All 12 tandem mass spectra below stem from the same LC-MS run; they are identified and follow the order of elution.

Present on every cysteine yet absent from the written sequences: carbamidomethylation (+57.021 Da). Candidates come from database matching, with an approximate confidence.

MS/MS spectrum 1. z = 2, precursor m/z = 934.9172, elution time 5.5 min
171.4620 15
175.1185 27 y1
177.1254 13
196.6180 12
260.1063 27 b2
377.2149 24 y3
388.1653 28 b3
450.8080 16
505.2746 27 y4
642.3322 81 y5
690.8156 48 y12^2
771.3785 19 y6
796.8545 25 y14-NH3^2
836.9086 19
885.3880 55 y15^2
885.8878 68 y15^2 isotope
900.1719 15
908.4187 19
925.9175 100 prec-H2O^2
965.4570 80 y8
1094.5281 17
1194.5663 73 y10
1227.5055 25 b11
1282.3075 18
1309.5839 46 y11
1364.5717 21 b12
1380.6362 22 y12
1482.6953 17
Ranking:
1) VCQTADTQGHEHQTTR - 0.99
Elemental formula: C73H117N27O29S
Mass error: -1.8 ppm
Protein: Zinc finger protein Rlf (RLF, Q13129)

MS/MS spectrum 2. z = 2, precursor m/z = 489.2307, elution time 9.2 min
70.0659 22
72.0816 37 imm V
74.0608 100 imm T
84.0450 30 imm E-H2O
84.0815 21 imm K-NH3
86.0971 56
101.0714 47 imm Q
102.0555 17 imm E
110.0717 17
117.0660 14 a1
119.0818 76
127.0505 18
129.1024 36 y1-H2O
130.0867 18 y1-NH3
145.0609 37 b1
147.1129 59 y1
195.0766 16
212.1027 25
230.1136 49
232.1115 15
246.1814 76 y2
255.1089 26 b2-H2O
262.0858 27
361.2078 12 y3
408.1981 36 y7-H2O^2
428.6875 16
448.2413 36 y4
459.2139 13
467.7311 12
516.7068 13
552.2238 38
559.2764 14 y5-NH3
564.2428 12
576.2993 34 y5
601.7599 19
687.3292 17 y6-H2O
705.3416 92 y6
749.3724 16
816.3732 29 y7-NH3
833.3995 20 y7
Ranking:
1) (+43.01)-TQEQSDVK - 0.99
Elemental formula: C38H64N12O18
Mass error: +0.7 ppm
Protein: Zinc transporter ZIP10 (SLC39A10, Q9ULF5)

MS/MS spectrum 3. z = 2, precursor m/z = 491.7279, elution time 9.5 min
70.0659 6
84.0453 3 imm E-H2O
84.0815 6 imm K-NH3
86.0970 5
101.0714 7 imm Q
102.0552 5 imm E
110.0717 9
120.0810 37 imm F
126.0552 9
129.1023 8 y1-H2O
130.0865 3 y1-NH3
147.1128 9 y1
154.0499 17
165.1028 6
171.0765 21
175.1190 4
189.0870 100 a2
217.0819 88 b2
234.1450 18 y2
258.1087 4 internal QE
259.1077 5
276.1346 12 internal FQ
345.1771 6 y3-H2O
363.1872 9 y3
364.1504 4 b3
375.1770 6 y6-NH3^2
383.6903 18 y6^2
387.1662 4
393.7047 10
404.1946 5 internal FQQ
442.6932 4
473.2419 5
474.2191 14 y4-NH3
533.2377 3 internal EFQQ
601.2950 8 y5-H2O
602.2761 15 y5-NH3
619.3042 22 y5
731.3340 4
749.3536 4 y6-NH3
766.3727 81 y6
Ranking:
1) SEFQQESK - 0.99
Elemental formula: C41H63N11O17
Mass error: +0.9 ppm
Protein: Protein FAM76B (FAM76B, Q5HYJ3)

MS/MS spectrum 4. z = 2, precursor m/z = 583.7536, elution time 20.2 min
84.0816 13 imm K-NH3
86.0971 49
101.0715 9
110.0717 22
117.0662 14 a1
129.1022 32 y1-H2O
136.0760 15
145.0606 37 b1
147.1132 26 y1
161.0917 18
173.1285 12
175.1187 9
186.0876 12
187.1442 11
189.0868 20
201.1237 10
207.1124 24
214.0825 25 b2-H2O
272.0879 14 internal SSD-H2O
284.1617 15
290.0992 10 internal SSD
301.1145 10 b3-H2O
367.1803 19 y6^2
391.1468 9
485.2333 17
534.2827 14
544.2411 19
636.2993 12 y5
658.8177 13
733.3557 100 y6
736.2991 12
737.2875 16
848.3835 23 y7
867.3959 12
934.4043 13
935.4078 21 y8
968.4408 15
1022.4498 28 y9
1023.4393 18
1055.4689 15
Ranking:
1) (+43.01)-TSSDPTCVEK - 0.99
Elemental formula: C45H75N13O21S
Mass error: +0.5 ppm
Protein: Exportin-1 (XPO1, O14980)

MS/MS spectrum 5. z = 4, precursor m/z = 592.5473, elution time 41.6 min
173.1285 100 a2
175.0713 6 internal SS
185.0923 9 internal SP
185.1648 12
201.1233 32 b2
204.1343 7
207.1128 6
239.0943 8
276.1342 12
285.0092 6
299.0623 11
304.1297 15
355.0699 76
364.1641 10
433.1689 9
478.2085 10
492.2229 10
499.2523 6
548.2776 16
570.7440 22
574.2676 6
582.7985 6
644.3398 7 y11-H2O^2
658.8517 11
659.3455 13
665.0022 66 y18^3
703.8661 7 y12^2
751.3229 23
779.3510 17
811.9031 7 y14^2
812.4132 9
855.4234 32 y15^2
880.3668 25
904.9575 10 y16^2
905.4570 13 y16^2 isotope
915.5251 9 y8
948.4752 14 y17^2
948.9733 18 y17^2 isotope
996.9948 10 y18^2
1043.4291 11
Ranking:
1) SISSPSVSSETM(+15.99)DKPVDLSTRK - 0.90
Elemental formula: C97H167N27O39S
Mass error: -1.4 ppm
Protein: E3 SUMO-protein ligase RanBP2 (RANBP2, P49792)

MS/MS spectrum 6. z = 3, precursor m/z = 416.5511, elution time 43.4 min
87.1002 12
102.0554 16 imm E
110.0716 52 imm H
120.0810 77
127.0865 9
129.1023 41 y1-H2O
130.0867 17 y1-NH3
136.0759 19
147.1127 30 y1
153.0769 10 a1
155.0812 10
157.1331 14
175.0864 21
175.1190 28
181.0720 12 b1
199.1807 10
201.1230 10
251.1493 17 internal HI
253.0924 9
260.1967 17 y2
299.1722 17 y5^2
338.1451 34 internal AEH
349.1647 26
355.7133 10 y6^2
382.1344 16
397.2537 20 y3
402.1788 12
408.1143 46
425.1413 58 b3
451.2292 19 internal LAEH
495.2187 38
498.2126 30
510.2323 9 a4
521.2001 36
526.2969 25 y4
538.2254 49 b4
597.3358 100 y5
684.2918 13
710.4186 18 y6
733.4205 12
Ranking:
1) (+43.01)-HDELLAEHIK - 0.99
Elemental formula: C54H86N16O18
Mass error: +0.7 ppm
Protein: Integrator complex subunit 3 (INTS3, Q68E01)

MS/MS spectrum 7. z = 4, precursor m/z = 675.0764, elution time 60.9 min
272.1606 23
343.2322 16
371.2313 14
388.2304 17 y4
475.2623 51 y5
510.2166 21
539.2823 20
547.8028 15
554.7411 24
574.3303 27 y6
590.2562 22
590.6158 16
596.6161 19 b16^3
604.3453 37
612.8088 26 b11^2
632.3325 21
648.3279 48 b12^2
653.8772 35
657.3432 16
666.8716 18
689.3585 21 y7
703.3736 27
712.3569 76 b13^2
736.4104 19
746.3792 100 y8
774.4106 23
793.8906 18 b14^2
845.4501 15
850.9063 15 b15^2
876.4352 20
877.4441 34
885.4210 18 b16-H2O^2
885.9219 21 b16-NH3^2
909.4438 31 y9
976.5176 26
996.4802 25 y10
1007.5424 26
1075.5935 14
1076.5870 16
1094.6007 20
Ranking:
1) NGLHRPVSTDFAQYNSYGDVSGGVR via the M+1 peak - 0.90
Elemental formula: C116H174N36O39
Protein: Actin-binding LIM protein 1 (ABLIM1, O14639)

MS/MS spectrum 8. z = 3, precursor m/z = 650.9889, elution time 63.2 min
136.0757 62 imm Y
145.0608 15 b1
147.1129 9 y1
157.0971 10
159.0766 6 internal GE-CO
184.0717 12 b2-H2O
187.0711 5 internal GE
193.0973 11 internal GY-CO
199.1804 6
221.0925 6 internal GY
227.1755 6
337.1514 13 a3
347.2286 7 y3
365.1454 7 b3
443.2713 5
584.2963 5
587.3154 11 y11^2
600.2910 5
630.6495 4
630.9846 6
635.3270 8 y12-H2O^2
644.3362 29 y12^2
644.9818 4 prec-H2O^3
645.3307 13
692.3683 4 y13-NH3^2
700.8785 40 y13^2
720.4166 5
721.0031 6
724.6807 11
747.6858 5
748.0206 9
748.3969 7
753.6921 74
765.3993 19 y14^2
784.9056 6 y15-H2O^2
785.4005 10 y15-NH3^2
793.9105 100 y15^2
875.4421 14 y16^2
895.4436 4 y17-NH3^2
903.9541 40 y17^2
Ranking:
1) (+43.01)-TGYGELNGNAGEREISLK - 0.99
Elemental formula: C81H131N25O31
Mass error: +0.3 ppm
Protein: FMR1-interacting protein NUFIP2 (NUFIP2, Q7Z417)

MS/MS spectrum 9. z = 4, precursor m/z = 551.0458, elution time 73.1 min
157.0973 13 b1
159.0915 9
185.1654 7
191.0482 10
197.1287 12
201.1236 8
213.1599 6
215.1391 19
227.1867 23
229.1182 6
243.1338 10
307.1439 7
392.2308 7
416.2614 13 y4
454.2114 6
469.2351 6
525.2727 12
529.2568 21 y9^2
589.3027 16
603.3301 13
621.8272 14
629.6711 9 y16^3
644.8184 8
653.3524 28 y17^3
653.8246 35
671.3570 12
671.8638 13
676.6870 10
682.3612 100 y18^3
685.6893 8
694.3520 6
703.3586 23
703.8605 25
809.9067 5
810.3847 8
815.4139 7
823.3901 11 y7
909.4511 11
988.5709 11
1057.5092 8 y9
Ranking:
1) (+43.01)-LSALRPIVNHPHYEDAGLR - 0.90
Elemental formula: C97H153N31O28
Mass error: +1.8 ppm
Protein: Protein C-mannosyl-transferase DPY19L1 (DPY19L1, Q2PZI1)

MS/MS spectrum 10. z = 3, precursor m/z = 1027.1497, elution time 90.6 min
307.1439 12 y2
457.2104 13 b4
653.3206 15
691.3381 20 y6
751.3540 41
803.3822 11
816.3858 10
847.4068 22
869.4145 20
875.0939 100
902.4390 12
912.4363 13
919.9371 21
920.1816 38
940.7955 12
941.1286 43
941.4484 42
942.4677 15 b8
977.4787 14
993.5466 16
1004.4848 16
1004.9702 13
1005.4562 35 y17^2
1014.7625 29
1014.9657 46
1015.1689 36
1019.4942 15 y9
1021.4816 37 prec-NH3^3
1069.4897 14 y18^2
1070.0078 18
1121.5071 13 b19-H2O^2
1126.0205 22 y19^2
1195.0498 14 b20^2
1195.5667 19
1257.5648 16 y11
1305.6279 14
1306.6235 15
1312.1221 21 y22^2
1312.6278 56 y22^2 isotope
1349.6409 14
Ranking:
1) (-17.03)-QFPTPFQLQCHIENVHTAQEPSTVCK - 0.90
Elemental formula: C135H203N37O42S2
Mass error: -1.8 ppm
Protein: Zinc finger protein 280B (ZNF280B, Q86YH2)

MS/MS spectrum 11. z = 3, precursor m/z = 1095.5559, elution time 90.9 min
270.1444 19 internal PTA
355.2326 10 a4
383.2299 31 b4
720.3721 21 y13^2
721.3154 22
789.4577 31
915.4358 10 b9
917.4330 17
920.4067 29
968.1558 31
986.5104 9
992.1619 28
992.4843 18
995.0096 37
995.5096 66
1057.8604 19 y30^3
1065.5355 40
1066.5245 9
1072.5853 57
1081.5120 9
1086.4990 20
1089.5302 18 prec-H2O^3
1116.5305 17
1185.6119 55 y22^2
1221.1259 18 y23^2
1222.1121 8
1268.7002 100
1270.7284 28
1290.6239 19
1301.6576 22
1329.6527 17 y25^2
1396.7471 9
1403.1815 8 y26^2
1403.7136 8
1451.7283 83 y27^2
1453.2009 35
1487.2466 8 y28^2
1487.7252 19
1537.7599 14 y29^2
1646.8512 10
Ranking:
1) LPTAPFGCAPGTSFLQVTPPTSQNTTARNPR - 0.90
Elemental formula: C143H226N42O45S
Mass error: +1.5 ppm
Protein: Zinc finger protein 280C (ZNF280C, Q8ND82)

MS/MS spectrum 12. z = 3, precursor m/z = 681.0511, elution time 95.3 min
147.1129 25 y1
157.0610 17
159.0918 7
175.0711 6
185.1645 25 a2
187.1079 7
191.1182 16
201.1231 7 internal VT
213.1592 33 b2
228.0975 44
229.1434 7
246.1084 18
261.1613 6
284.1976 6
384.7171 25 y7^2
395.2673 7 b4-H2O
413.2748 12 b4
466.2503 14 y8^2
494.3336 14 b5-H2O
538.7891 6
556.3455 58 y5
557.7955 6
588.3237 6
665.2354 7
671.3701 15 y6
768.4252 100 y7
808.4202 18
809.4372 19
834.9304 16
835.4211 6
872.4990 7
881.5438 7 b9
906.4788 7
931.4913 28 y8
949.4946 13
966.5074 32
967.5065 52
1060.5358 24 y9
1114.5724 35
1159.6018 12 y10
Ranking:
1) VLVTVIQGAVEYPDPIAQK via the M+1 peak - 0.90
Elemental formula: C94H154N22O28
Protein: Exportin-T (XPOT, O43592)

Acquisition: organism=Homo sapiens. The sample: strain: U2OS; treatment: hydroxyurea; time: 24 h; extract: His10-SUMO-2 conjugate purification (denaturing). Proteolytic enzyme: trypsin. Precursor fragmentation: HCD.